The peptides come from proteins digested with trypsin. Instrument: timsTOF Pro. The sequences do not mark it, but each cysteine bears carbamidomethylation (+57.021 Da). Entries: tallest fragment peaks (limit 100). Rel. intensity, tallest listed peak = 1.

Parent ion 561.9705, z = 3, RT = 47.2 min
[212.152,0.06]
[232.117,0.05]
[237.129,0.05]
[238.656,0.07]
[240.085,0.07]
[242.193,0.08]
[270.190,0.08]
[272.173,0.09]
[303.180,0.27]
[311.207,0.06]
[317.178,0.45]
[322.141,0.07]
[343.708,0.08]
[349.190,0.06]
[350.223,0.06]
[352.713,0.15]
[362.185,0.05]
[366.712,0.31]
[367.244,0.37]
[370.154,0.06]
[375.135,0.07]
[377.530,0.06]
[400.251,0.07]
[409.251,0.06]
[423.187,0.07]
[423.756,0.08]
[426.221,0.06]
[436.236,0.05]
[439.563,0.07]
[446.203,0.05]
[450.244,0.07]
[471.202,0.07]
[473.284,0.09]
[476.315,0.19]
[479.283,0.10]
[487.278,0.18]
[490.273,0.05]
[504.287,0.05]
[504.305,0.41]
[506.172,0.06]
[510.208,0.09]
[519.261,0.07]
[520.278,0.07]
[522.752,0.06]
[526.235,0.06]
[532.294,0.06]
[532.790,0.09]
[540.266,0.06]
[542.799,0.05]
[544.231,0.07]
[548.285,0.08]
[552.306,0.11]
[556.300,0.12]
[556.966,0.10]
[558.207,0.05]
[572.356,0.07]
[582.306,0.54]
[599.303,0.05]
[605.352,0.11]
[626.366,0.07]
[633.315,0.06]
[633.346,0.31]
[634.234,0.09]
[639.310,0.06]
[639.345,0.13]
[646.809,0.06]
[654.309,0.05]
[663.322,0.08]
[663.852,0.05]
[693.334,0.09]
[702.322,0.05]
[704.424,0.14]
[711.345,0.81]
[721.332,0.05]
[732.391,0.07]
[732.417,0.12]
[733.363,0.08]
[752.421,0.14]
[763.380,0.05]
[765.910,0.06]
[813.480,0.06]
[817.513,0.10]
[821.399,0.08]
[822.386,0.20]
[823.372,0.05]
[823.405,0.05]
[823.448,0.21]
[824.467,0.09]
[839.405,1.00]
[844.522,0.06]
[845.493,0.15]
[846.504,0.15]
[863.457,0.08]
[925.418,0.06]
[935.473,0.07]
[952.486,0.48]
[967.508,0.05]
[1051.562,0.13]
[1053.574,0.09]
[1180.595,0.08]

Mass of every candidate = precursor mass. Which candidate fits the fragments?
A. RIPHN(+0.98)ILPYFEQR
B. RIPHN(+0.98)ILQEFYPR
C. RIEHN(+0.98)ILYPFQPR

It is B, RIPHN(+0.98)ILQEFYPR. The b and y ions that match come to 10 for A, 13 for B and 2 for C.

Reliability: 95%
What each peak is:
242.193 a2
270.190 b2
272.173 y2
350.223 b3-NH3
366.712 b6++
367.244 b3
487.278 b8++
504.305 b4
542.799 b9-H2O++
556.300 prec-NH3+++
582.306 y4
693.334 y5-H2O
711.345 y5
732.417 b6
821.399 y6-H2O
822.386 y6-NH3
839.405 y6
845.493 b7
935.473 y7-NH3
952.486 y7
1180.595 y9